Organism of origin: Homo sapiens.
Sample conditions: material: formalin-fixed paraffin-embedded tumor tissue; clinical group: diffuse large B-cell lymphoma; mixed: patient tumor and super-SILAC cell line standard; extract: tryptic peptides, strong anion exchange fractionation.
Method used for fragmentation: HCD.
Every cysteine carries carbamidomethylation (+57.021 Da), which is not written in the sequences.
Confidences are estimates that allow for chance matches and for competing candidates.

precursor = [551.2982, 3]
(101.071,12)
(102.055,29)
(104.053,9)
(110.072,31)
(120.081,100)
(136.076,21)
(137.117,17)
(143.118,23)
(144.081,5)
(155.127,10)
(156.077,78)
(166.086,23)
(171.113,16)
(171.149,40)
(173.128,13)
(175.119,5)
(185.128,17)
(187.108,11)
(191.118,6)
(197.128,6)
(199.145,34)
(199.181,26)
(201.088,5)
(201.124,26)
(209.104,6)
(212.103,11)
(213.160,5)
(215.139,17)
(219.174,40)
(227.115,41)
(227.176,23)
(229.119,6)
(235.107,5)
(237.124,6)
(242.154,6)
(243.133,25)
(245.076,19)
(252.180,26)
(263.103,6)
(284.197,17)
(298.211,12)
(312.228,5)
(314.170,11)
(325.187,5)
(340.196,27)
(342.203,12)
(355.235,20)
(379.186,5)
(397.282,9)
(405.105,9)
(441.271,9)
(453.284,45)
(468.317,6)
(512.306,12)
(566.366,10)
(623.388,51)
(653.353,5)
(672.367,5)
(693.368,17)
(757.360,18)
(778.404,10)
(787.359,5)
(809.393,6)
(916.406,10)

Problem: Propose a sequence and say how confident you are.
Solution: VVIEACDELGIILAH
Estimated probability: 0.99
Alternatives: none found

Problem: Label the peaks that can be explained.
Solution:
- 156.08: y1
- 227.12: y2
- 340.20: y3
- 453.28: y4
- 566.37: y5
- 623.39: y6
- 199.15: b2
- 312.23: b3
- 441.27: b4
- 512.31: b5
- 787.36: b7
- 916.41: b8
- 209.10: y2-H2O
- 171.15: a2
- 284.20: int(LGI)
- 298.21: int(ILA)
- 314.17: int(IEA)
- 342.20: int(VIE)
- 397.28: int(LGII)
- 405.11: int(CDE)
- 102.06: imm E
- 110.07: imm H

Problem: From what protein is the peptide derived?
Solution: Bifunctional purine biosynthesis protein ATIC (ATIC, P31939), residues 570 to 584.

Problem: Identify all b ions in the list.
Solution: b2, b3, b4, b5, b7 and b8.